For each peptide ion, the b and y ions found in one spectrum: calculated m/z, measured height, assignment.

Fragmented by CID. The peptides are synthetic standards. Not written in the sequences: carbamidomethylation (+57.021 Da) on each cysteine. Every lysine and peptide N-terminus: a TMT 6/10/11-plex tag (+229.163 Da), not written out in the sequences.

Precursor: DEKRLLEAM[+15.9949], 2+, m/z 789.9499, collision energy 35
345.197; 12 [b1]
474.240; 14 [b2]
479.217; 2 [y4]
494.303; 6 [b4++]
550.845; 6 [b5++]
553.334; 22 [y7++]
592.301; 2 [y5]
607.387; 20 [b6++]
617.855; 54 [y8++]
671.908; 100 [b7++]
707.427; 71 [b8++]
748.402; 76 [y6]
831.498; 2 [b3]
987.599; 2 [b4]
1105.660; 9 [y7]
1213.767; 2 [b6]
1234.703; 6 [y8]
1342.809; 2 [b7]

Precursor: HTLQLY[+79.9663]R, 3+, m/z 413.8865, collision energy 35
175.119; 6 [y1]
184.118; 5 [b1++]
234.642; 30 [b2++]
266.120; 7 [y3++]
291.184; 55 [b3++]
330.149; 35 [y4++]
355.213; 100 [b4++]
367.229; 35 [b1]
386.691; 17 [y5++]
418.149; 9 [y2]
437.215; 8 [y6++]
468.277; 60 [b2]
531.233; 96 [y3]
533.270; 11 [b6++]
581.361; 55 [b3]
659.291; 56 [y4]
709.419; 5 [b4]
772.375; 5 [y5]

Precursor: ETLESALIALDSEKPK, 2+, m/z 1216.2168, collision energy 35
359.213; 4 [b1]
376.276; 9 [y1]
460.260; 6 [b2]
473.328; 33 [y2]
573.345; 7 [b3]
673.408; 3 [y8++]
702.387; 21 [b4]
729.950; 1 [y9++]
786.492; 2 [y10++]
789.419; 20 [b5]
822.011; 1 [y11++]
830.586; 26 [y3]
860.456; 30 [b6]
865.527; 13 [y12++]
959.629; 7 [y4]
973.540; 77 [b7]
980.056; 14 [b14++]
986.590; 3 [y14++]
1037.114; 5 [y15++]
1046.661; 100 [y5]
1086.624; 79 [b8]
1157.661; 44 [b9]
1161.688; 27 [y6]
1270.746; 13 [b10]
1274.772; 34 [y7]
1345.809; 54 [y8]
1385.773; 46 [b11]
1458.893; 21 [y9]
1472.805; 5 [b12]
1571.977; 11 [y10]
1601.847; 9 [b13]
1643.014; 7 [y11]
1730.046; 11 [y12]
1859.089; 4 [y13]
1959.105; 16 [b14]
1972.173; 2 [y14]